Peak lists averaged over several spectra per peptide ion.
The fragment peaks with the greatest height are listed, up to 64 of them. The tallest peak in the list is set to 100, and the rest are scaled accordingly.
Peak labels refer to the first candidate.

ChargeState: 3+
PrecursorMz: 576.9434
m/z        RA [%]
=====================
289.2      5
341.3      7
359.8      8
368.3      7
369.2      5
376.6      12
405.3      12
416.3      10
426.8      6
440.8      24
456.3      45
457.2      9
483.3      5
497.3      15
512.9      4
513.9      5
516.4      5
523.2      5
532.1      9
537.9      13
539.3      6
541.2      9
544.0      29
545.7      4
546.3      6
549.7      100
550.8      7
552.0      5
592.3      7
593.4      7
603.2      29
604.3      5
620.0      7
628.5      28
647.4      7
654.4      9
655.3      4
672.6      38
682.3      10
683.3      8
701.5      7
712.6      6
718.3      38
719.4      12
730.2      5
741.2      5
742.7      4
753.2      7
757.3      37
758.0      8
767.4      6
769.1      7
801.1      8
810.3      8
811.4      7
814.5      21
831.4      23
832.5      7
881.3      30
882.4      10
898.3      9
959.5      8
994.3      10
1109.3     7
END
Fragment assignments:
  456.3 y(4)
  603.2 y(5) +M[Oxidation]
  718.3 y(6) +D
  831.4 y(7) +L
  416.3 y(7)^2+
  959.5 y(9) +GA
  672.6 y(12)^2+ +SHC[Carbamidomethyl]
  757.3 y(14)^2+ +GI
  801.1 y(15)^2+ +S
  898.3 b(9)
  592.3 b(6)-H2O
  810.3 b(8)-NH3
  405.3 b(8)-H2O^2+
  881.3 b(9)-NH3
  440.8 b(9)-H2O^2+
  497.3 b(10)-H2O^2+
  457.2 y(4) M+1
  604.3 y(5) M+1
  719.4 y(6) M+1
  832.5 y(7) M+1
  882.4 b(9)-NH3 M+1
Likeliest peptide: QSGISHC[Carbamidomethyl]GALDM[Oxidation]PALR - almost certain, 99%
Theoretical neutral mass: 1727.8083 Da
Matched intensity: 47%
Residues the ladder does not order: G3-I4, S5-C7, G8-A9, P13-R16

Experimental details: This one is from Escherichia coli. Fragment ions were generated by CID. MS2 resolution: low (0.5 m/z tolerance).